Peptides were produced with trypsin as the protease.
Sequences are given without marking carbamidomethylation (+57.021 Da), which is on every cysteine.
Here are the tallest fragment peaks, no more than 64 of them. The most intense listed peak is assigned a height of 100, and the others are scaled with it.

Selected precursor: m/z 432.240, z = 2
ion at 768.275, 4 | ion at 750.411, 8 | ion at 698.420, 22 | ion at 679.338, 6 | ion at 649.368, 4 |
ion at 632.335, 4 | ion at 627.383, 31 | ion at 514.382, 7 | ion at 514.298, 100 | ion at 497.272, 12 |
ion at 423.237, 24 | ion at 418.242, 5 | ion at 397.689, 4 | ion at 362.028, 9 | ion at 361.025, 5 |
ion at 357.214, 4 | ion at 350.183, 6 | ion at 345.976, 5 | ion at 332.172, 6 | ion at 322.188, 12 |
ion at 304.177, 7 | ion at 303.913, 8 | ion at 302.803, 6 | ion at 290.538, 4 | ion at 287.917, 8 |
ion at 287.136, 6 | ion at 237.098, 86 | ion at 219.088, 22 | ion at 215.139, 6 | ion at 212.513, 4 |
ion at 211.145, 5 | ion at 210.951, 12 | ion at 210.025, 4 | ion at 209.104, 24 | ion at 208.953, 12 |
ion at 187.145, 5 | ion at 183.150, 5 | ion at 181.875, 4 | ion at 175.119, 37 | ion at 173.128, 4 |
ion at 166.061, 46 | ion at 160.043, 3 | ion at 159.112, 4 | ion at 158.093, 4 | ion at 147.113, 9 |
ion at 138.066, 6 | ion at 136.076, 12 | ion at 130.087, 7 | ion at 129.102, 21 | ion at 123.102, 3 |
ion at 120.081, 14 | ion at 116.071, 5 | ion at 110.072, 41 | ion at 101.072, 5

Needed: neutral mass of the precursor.
The calculation (m/z − 1.00728) × 2 returns 862.465 Da.

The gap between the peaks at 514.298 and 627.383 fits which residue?
Measured gap 113.085 versus residue mass 113.084: a match to leucine or isoleucine (L/I).

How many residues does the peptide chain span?
7 residues.

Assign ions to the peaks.
175.119 [y1 +R]; 514.298 [y4 +PIE]; 627.383 [y5 +I]; 698.420 [y6 +A]; 166.061 [b1 +(+27.99)-H]; 237.098 [b2 +A]; 350.183 [b3 +I]; 158.093 [y1-NH3]; 287.136 [y2-NH3]; 497.272 [y4-NH3]; 219.088 [b2-H2O]; 332.172 [b3-H2O]; 138.066 [a1]; 209.104 [a2]; 322.188 [a3]; 423.237 [precursor-H2O(2+)]; 183.150 [IP-CO internal]; 211.145 [IP internal]; 110.072 [Imm-H]

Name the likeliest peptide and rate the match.
(+27.99)-HAIPIER, 90%

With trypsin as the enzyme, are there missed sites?
None were missed.

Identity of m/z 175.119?
m/z 175.119 is assigned as y1, that is, the last residue (R), charge 1+.

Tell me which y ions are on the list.
y1, y4, y5 and y6.